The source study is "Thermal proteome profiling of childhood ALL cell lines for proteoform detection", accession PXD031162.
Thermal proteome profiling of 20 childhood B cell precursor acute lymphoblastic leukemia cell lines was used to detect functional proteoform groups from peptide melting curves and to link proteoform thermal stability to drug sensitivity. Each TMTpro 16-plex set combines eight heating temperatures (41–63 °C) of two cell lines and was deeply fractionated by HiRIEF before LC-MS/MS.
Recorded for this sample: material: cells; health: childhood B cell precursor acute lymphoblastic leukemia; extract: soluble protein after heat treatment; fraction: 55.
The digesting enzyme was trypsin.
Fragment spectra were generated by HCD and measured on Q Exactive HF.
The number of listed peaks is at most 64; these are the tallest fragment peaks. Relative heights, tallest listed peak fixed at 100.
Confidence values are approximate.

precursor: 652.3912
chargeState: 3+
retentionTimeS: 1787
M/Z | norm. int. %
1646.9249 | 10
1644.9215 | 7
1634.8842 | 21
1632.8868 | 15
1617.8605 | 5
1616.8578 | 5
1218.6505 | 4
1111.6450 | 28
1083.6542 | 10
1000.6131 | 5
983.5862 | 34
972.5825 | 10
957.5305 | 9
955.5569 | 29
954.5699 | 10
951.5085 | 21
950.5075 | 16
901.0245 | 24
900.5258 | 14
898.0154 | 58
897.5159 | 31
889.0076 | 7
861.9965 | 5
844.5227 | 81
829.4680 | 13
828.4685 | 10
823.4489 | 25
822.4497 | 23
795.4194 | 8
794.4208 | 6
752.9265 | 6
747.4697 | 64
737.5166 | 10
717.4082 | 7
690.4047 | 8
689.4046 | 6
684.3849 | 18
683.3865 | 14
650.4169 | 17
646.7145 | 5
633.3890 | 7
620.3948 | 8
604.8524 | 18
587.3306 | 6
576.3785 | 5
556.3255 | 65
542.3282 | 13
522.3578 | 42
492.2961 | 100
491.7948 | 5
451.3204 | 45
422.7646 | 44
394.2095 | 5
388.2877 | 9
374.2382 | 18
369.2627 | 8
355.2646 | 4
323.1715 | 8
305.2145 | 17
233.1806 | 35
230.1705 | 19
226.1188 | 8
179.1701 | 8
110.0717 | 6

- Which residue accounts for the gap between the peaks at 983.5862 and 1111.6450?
  A residue mass of 128.0586, that of glutamine (Q), matches the observed gap of 128.0588.

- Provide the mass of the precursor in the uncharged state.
  Result 1954.152 Da; calc: (m/z − 1.00728) × 3.

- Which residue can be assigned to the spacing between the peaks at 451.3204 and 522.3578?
  Observed difference: 71.0374. Matching residue: alanine (A). Residue mass: 71.0371.

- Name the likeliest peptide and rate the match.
  (+304.21)-K(+304.21)MDQPPQAK(+304.21)
Est. probability: 99%

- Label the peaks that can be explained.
  226.1188 -> int(QP), 305.2145 -> tag ion, 323.1715 -> int(QPP), 369.2627 -> b1 2+, 374.2382 -> y4 2+, 394.2095 -> int(PPQA), 422.7646 -> y5 2+, 451.3204 -> y1, 492.2961 -> b3 2+, 522.3578 -> y2, 556.3255 -> b4 2+, 604.8524 -> b5 2+, 633.3890 -> y3-NH3, 646.7145 -> p-NH3 3+, 650.4169 -> y3, 717.4082 -> b7 2+, 737.5166 -> b1, 747.4697 -> y4, 752.9265 -> b8 2+, 844.5227 -> y5, 955.5569 -> y6-NH3, 972.5825 -> y6, 983.5862 -> b3, 1083.6542 -> a4, 1111.6450 -> b4, 1218.6505 -> y8

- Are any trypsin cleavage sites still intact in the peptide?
  Number missed: 1, directly after K1.

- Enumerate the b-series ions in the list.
  b1, b3, b4, b5, b7 and b8.

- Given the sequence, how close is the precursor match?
  That is an error of +1.3 ppm, since the calculated m/z is 652.3903.